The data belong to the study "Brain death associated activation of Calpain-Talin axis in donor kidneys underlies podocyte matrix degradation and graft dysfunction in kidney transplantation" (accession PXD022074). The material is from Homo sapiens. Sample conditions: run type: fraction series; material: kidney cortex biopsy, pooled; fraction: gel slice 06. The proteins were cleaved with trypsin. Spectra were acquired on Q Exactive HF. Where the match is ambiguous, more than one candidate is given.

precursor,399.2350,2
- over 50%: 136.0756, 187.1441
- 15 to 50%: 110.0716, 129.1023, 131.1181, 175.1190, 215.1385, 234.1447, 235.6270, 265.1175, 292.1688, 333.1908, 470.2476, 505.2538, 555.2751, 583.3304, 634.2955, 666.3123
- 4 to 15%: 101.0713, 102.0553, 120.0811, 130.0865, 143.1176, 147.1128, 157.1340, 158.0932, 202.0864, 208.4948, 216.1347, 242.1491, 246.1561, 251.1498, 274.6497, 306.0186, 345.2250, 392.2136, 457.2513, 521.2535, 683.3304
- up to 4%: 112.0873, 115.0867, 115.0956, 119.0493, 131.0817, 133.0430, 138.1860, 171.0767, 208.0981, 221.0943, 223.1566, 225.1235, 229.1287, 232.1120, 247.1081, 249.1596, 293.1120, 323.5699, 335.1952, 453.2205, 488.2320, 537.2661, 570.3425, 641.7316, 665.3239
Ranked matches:
#1 TLLHGTR, probability 0.85
#2 none of these, probability 0.15
Elemental formula: C34H60N12O10
Matched intensity: 45%
Protein's organism: Homo sapiens
Observed mass: 796.455 Da
Residues whose order the peaks leave open: T1-L2, G5-T6
Marked peaks: 110.07 is imm H | 112.09 is imm R-NH3 | 158.09 is y1-NH3 | 175.12 is y1 | 187.14 is a2 | 215.14 is b2 | 223.16 is internal LH-CO | 235.63 is y4²⁺ | 251.15 is internal LH | 292.17 is y5²⁺ | 333.19 is y3 | 453.22 is y4-NH3 | 470.25 is y4 | 583.33 is y5